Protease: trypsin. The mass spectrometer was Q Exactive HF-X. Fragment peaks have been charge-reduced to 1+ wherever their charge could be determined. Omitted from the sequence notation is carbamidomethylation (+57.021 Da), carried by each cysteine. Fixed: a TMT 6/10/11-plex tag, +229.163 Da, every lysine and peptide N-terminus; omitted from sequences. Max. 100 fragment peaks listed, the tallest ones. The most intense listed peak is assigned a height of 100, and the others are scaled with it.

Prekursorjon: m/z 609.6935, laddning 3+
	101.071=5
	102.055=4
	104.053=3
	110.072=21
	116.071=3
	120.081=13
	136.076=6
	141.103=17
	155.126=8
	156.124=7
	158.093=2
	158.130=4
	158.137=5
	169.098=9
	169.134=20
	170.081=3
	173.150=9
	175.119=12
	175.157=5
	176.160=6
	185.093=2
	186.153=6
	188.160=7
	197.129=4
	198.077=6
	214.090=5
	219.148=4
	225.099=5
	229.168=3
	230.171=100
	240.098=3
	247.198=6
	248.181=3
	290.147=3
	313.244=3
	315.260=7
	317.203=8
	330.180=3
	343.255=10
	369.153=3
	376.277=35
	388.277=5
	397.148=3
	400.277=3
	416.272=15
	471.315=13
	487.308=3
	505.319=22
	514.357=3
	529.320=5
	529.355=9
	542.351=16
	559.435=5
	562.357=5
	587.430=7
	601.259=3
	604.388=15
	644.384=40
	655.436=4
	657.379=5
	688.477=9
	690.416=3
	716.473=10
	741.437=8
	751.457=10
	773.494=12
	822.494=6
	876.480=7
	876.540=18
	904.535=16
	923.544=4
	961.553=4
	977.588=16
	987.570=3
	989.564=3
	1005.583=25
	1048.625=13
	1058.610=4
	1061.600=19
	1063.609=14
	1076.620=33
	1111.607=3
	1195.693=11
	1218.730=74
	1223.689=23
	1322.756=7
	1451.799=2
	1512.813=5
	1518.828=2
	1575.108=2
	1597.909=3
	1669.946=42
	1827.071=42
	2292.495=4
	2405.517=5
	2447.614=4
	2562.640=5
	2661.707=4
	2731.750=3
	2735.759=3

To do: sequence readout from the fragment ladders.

The neutral mass calculated from the precursor m/z 609.6935 and charge 3+ is 1826.059 Da.

Take water plus a proton (19.018) as the start and read the y series from the C-terminus:
y1 376.277: +357.259 = K(+229.16)
y2 505.319: +129.042 = E
y3 604.388: +99.069 = V
y4 751.457: +147.069 = F
y5 822.494: +71.037 = A
y6 923.544: +101.050 = T
y8 1111.607: +188.063 = a gap, perhaps G + M, or S + T
From the final y ion to the full peptide (MH+): 715.46 = a gap, perhaps E + K(+229.16), after taking off the terminal +229.16

For the b series, read from the N-terminus and start from a proton (1.007):
b1 587.430: +586.423 = K(+229.16) with the terminal +229.16
b2 716.473: +129.043 = E
b3 773.494: +57.021 = G
b4 904.535: +131.041 = M
b5 1005.583: +101.048 = T
b6 1076.620: +71.037 = A
b7 1223.689: +147.069 = F
b8 1322.756: +99.067 = V
b9 1451.799: +129.043 = E
End of the b ladder to MH+ - H2O: 357.26 = K(+229.16)

The spectrum is assigned to KEGMTAFVEK, calculated mass 1826.058 Da.

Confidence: firm, 99%
What each peak is: intact tag = 230.171, precursor = 1827.071, y1 = 376.277, b6 = 1076.620, b5 = 1005.583, b7 = 1223.689, y2 = 505.319, a4 = 876.540, a5 = 977.588, b4 = 904.535, y3 = 604.388, a6 = 1048.625, imm F = 120.081, b3 = 773.494, a7 = 1195.693, b2 = 716.473, y4 = 751.457, a2 = 688.477, b8 = 1322.756, b1 = 587.430, y5 = 822.494, a1 = 559.435, b6-H2O = 1058.610, imm E = 102.055, y6 = 923.544, b5-H2O = 987.570, imm M = 104.053, y8 = 1111.607, y2-H2O = 487.308, b9 = 1451.799